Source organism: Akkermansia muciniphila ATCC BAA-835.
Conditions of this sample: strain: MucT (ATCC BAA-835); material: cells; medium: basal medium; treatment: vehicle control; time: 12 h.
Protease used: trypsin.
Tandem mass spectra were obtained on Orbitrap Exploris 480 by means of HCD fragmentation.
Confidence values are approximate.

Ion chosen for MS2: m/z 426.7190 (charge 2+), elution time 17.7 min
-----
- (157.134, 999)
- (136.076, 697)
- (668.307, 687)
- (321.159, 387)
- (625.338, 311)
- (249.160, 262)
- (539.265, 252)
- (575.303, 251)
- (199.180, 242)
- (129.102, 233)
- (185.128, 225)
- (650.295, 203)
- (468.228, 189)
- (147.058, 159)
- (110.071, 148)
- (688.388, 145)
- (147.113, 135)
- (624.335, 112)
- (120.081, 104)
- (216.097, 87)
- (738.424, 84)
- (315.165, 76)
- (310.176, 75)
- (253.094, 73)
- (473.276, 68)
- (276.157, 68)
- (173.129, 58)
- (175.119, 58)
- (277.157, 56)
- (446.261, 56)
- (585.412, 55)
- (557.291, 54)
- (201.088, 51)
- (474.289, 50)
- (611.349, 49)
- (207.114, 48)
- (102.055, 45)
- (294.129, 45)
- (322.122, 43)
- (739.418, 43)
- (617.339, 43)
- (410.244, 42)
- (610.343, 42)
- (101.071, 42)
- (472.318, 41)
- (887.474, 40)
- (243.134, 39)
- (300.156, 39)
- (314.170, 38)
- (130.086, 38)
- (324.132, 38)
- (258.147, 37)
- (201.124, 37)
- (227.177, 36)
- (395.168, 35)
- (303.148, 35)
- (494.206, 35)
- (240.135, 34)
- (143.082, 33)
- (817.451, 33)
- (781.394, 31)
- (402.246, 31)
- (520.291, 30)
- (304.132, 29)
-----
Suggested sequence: AIEAFC[Propionamide]K (prob. 0.90)
Calculated monoisotopic mass: 851.4211 Da
Intensity explained: 48%
Bond coverage: 6 of 6
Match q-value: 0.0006
Protein: 2-amino-3-ketobutyrate coenzyme A ligase (kbl, B2ULD3)
Location: 384-390
Observed mass: 851.423 Da
Stretches of unproven order: none
Fragment matches:
-----
- (157.134, 999) = a2
- (136.076, 697) = ?
- (668.307, 687) = y5
- (321.159, 387) = y2
- (625.338, 311) = ?
- (249.160, 262) = ?
- (539.265, 252) = y4
- (575.303, 251) = ?
- (199.180, 242) = ?
- (129.102, 233) = y1-H2O
- (185.128, 225) = b2
- (650.295, 203) = y5-H2O
- (468.228, 189) = y3
- (147.058, 159) = ?
- (110.071, 148) = ?
- (688.388, 145) = ?
- (147.113, 135) = y1
- (624.335, 112) = ?
- (120.081, 104) = imm. F
- (216.097, 87) = ?
- (738.424, 84) = ?
- (315.165, 76) = ?
- (310.176, 75) = ?
- (253.094, 73) = ?
- (473.276, 68) = ?
- (276.157, 68) = ?
- (173.129, 58) = ?
- (175.119, 58) = ?
- (277.157, 56) = ?
- (446.261, 56) = ?
- (585.412, 55) = ?
- (557.291, 54) = ?
- (201.088, 51) = internal-EA
- (474.289, 50) = ?
- (611.349, 49) = ?
- (207.114, 48) = ?
- (102.055, 45) = imm. E
- (294.129, 45) = internal-FC[Propionamide]-CO
- (322.122, 43) = internal-FC[Propionamide]
- (739.418, 43) = ?
- (617.339, 43) = ?
- (410.244, 42) = ?
- (610.343, 42) = ?
- (101.071, 42) = ?
- (472.318, 41) = ?
- (887.474, 40) = ?
- (243.134, 39) = internal-IE
- (300.156, 39) = ?
- (314.170, 38) = b3
- (130.086, 38) = y1-NH3
- (324.132, 38) = ?
- (258.147, 37) = ?
- (201.124, 37) = ?
- (227.177, 36) = ?
- (395.168, 35) = ?
- (303.148, 35) = y2-H2O
- (494.206, 35) = ?
- (240.135, 34) = ?
- (143.082, 33) = ?
- (817.451, 33) = ?
- (781.394, 31) = y6
- (402.246, 31) = ?
- (520.291, 30) = ?
- (304.132, 29) = y2-NH3
-----